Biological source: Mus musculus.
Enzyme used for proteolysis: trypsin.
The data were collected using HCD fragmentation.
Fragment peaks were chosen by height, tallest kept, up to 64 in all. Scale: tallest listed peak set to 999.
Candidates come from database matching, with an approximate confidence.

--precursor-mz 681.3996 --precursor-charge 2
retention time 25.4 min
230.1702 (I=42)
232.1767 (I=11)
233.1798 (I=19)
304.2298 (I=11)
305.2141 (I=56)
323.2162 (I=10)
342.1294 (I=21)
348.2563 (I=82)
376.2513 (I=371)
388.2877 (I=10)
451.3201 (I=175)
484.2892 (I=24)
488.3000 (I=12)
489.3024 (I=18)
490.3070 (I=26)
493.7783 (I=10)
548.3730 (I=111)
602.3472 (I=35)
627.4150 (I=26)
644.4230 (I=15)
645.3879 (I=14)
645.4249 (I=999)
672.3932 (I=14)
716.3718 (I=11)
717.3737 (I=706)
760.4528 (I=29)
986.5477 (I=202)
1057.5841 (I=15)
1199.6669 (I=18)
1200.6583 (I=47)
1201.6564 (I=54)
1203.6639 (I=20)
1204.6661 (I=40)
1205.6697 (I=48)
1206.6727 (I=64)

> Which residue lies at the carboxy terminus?
Lysine (K)

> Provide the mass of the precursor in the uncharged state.
Result 1360.785 Da; calc: (m/z − 1.00728) × 2.

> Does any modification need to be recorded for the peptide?
Yes. On the peptide: a TMTpro tag on the N-terminus and a TMTpro tag on K7.

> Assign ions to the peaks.
451.3201 y1 +K[TMTpro]; 548.3730 y2 +P; 645.4249 y3 +P; 760.4528 y4 +D; 986.5477 y6 +PE; 493.7783 y6(2+); 376.2513 b1 +[TMTpro]-A; 602.3472 b3 +PE; 717.3737 b4 +D; 627.4150 y3-18; 348.2563 a1; 672.3932 prec-18(2+); 342.1294 internal-PED; 305.2141 intact tag

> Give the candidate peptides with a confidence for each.
[TMTpro]-APEDPPK[TMTpro] (0.98)

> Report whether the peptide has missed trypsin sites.
None.

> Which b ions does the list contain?
b1, b3 and b4.

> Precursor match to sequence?
Since the calculated m/z is 681.3997, the error works out to -0.1 ppm.